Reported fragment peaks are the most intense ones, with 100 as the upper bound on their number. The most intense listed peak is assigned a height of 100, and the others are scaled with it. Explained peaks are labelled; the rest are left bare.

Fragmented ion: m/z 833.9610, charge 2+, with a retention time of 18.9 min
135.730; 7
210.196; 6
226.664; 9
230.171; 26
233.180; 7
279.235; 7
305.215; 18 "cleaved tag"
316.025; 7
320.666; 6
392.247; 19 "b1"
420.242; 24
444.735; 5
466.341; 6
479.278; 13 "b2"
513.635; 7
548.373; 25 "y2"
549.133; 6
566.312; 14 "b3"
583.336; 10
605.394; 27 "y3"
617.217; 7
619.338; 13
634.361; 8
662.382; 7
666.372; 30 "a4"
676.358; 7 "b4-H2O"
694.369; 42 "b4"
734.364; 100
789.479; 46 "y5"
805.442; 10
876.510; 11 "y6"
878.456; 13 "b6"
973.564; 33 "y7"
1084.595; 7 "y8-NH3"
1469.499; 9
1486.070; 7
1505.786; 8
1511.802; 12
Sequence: (+304.21)-SSSQPSPSGPK(+304.21) (prob. 99%)
Mods: a TMTpro tag on the N-terminus and a TMTpro tag on K11; Elemental formula: C59[13C]14H121N15[15N]4O24; Monoisotopic mass: 1665.9183 Da; Backbone bonds with an ion: 8 of 10; Measured neutral mass: 1665.907 Da

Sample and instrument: The biological material was derived from Homo sapiens. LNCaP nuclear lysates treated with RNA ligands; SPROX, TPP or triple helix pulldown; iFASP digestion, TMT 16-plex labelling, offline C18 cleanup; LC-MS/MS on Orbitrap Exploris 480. The digest was prepared with trypsin. Measured on Orbitrap Exploris 480 (HCD).